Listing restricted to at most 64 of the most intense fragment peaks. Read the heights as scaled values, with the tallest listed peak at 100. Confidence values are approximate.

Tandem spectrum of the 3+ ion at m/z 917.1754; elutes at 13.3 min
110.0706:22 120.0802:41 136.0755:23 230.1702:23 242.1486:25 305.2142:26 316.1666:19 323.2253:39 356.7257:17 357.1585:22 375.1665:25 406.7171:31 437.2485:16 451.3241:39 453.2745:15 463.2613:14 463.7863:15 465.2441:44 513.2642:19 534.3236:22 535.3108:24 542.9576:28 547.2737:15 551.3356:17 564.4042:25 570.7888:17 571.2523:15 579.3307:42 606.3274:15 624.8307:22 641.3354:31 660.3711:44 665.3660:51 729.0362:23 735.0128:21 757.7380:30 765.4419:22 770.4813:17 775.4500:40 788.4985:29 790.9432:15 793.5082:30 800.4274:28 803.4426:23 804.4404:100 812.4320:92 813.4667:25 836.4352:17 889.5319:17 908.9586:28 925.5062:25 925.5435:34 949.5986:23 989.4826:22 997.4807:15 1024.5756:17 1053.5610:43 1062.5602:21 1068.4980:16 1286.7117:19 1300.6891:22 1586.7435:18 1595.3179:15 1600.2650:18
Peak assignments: 120.0802 -> Imm-F; 136.0755 -> Imm-Y; 305.2142 -> intact tag; 451.3241 -> y1; 534.3236 -> b3; 564.4042 -> y2; 665.3660 -> b4; 793.5082 -> y4; 812.4320 -> b5; 925.5062 -> b6; 949.5986 -> y6; 1053.5610 -> b7
Plausible peptides:
  [TMTpro]-ATGMFLQYTVPGTEGVTQLK[TMTpro], fairly confident
Theoretical neutral mass: 2748.5017 Da | Mass error: +1.0 ppm | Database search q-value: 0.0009 | Species: Homo sapiens

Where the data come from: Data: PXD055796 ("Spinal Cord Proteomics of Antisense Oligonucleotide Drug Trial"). Sample origin: Homo sapiens. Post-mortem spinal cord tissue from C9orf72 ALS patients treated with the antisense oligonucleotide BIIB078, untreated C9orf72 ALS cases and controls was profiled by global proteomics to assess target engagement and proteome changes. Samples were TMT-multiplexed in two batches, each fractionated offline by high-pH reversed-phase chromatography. Experimental condition: run type: fraction series; material: spinal cord tissue; extract: high-pH reversed-phase peptide fraction; fraction: 25. Digest: trypsin. Spectra from Orbitrap Astral, fragmentation method HCD.